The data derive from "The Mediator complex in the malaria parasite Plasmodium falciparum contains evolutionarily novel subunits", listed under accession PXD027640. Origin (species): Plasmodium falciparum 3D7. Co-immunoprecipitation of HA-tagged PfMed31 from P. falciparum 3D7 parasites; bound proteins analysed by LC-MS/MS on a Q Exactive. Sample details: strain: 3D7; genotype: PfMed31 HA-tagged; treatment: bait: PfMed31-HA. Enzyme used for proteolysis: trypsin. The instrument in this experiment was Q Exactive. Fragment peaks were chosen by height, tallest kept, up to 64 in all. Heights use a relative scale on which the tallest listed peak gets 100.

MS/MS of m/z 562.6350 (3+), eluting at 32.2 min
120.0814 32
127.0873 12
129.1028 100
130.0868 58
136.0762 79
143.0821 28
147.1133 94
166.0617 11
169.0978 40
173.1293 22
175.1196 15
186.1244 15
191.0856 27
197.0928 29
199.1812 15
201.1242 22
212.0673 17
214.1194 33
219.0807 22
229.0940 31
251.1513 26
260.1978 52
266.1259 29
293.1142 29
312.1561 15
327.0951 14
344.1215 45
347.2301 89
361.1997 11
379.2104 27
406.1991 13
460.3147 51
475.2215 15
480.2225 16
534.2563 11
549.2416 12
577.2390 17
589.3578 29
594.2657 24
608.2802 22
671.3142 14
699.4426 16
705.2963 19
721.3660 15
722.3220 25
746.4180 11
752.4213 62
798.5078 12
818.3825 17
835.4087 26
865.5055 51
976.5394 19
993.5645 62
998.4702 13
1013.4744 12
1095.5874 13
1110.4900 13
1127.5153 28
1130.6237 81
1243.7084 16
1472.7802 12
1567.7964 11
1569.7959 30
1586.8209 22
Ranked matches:
* VNNDLHQIYEISLK: 99%
Mods: none | Chemical formula: C75H120N20O24 | Monoisotopic mass: 1684.8784 Da | Share of listed intensity explained: 68% | Backbone bonds with an ion: 12 of 13 | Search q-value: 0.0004 | Precursor neutral mass: 1684.883 Da | Order not fixed by the main ion series: N3-D4
Ions assigned:
* 147.1133 = y1 +K
* 260.1978 = y2 +L
* 347.2301 = y3 +S
* 460.3147 = y4 +I
* 589.3578 = y5 +E
* 752.4213 = y6 +Y
* 865.5055 = y7 +I
* 993.5645 = y8 +Q
* 1130.6237 = y9 +H
* 1243.7084 = y10 +L
* 1472.7802 = y12 +ND
* 1586.8209 = y13 +N
* 214.1194 = b2 +VN
* 129.1028 = y1-18
* 130.0868 = y1-17
* 976.5394 = y8-17
* 1569.7959 = y13-17
* 197.0928 = b2-17
* 186.1244 = a2
* 173.1293 = int(IS-28)
* 201.1242 = int(IS)
* 229.0940 = int(NN)
* 251.1513 = int(LH)
* 266.1259 = int(HQ)
* 293.1142 = int(YE)
* 344.1215 = int(NND)
* 379.2104 = int(LHQ)
* 406.1991 = int(IYE)
* 480.2225 = int(NDLH)
* 534.2563 = int(QIYE)
* 136.0762 = imm. Y